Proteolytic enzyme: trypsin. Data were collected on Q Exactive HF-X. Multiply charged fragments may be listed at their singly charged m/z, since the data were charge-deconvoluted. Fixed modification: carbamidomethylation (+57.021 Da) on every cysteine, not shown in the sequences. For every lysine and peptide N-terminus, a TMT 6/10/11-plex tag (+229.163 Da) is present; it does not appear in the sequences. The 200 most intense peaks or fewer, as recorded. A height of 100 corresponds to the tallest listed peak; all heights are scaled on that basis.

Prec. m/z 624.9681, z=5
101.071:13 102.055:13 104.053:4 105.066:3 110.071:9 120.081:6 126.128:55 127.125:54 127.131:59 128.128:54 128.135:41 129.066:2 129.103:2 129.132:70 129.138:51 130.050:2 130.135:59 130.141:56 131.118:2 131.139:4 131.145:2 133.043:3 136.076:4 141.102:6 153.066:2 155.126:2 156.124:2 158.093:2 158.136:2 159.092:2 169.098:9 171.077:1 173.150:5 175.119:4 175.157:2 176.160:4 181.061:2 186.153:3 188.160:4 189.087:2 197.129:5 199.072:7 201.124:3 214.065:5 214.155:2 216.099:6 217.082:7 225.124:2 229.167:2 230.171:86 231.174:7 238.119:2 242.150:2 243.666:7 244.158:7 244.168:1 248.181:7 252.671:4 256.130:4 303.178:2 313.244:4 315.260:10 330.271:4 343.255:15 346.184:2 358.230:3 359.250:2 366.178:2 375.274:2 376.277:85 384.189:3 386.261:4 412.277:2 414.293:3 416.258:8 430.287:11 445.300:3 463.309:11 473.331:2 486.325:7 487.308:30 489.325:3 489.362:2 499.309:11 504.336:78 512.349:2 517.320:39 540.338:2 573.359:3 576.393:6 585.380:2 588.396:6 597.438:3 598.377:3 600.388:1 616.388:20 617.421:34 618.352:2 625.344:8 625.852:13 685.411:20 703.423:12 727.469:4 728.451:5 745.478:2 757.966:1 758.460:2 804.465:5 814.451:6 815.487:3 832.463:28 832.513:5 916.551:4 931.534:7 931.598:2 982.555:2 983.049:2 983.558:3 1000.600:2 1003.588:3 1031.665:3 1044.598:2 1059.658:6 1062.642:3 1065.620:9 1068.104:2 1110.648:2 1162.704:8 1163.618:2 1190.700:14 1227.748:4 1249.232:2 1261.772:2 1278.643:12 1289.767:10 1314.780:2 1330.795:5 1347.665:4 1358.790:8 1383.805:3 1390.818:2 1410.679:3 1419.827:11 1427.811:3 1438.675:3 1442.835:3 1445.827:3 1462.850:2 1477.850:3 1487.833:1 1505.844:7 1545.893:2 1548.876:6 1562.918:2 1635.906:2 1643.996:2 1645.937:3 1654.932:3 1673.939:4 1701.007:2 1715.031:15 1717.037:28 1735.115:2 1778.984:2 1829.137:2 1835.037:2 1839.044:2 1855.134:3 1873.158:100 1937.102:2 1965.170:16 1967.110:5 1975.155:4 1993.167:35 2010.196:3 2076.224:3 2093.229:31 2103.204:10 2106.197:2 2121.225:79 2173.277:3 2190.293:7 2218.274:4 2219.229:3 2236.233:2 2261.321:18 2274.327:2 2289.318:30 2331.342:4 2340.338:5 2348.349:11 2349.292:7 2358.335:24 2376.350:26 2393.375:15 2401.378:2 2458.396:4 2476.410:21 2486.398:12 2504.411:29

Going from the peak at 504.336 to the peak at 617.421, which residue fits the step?
The spacing of 113.085 matches leucine or isoleucine (L/I), whose residue mass is 113.084.

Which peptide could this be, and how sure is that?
{"ISSVSEVMKESKQPASQLQK": 0.99}

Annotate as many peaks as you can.
376.28 [y1], 504.34 [y2], 252.67 [y2^2+], 617.42 [y3], 745.48 [y4], 832.51 [y5], 1000.60 [y7], 2190.29 [y13], 343.26 [b1], 430.29 [b2], 517.32 [b3], 616.39 [b4], 703.42 [b5], 832.46 [b6], 931.53 [b7], 1419.83 [b9], 1548.88 [b10], 1635.91 [b11], 1993.17 [b12], 2121.23 [b13], 2218.27 [b14], 2289.32 [b15], 2376.35 [b16], 2504.41 [b17], 359.25 [y1-NH3], 486.33 [y2-H2O], 487.31 [y2-NH3], 244.16 [y2-NH3^2+], 600.39 [y3-NH3], 727.47 [y4-H2O], 728.45 [y4-NH3], 815.49 [y5-NH3], 1110.65 [y8-H2O], 2173.28 [y13-NH3], 2401.38 [y15-NH3], 412.28 [b2-H2O], 499.31 [b3-H2O], 598.38 [b4-H2O], 685.41 [b5-H2O], 814.45 [b6-H2O], 1975.16 [b12-H2O], 2103.20 [b13-H2O], 2358.34 [b16-H2O], 2486.40 [b17-H2O], 315.26 [a1], 489.33 [a3], 588.40 [a4], 804.47 [a6], 1965.17 [a12], 2093.23 [a13], 2261.32 [a15], 2348.35 [a16], 2476.41 [a17], 141.10 [internal PA-CO], 169.10 [internal PA], 189.09 [internal SE-CO], 199.07 [internal SE-H2O], 214.16 [internal QL-CO], 216.10 [internal SQ], 217.08 [internal SE], 238.12 [internal PAS-H2O], 242.15 [internal QL], 256.13 [internal PAS], 384.19 [internal QPAS], 445.30 [internal SK], 573.36 [internal SKQ], 618.35 [internal MKE], 931.60 [internal KESK], 101.07 [immonium Q], 102.06 [immonium E], 104.05 [immonium M], 230.17 [cleaved tag], 126.13 [reporter ion], 127.13 [reporter ion], 127.13 [reporter ion], 128.13 [reporter ion], 128.14 [reporter ion], 129.13 [reporter ion], 129.14 [reporter ion], 130.14 [reporter ion], 130.14 [reporter ion], 131.14 [reporter ion], 131.15 [reporter ion], 231.17 [cleaved tag iso1]

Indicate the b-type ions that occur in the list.
b1, b2, b3, b4, b5, b6, b7, b9, b10, b11, b12, b13, b14, b15, b16 and b17.

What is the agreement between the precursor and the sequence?
Calculated m/z 624.9680 implies an error of +0.2 ppm.

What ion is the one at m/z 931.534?
That peak, m/z 931.534, is b7: the first 7 residues (ISSVSEV), charge 1+.